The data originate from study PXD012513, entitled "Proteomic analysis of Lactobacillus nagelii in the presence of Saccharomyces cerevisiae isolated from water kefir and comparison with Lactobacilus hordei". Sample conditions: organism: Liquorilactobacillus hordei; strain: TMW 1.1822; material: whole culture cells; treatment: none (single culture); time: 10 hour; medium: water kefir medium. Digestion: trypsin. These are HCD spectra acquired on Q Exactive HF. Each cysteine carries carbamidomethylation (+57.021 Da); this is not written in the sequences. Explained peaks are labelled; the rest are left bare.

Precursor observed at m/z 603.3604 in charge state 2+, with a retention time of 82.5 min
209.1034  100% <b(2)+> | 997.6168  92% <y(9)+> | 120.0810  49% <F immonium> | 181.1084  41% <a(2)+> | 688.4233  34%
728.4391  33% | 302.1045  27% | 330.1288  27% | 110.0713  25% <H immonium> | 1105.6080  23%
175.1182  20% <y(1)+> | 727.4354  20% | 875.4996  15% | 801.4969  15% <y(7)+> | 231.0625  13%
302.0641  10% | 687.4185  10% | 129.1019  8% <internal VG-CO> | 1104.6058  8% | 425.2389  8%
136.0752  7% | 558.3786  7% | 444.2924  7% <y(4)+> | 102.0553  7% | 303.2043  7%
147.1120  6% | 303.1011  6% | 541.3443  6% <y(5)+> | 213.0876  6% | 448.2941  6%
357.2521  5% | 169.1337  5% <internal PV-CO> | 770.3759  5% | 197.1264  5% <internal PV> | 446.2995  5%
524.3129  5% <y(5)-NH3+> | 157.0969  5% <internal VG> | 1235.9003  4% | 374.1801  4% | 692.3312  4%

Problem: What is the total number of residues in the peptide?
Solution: It has 11 residues.

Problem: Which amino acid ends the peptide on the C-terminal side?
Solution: Arginine (R)

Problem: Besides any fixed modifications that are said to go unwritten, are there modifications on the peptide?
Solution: Nope.

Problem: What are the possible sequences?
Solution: HAPVLFPIVGR
Reliability: 99%

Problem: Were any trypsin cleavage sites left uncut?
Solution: Count: 0.

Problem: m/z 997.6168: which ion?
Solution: The peak at m/z 997.6168 is the ion y(9)+, which here means the last 9 residues (PVLFPIVGR), charge 1+.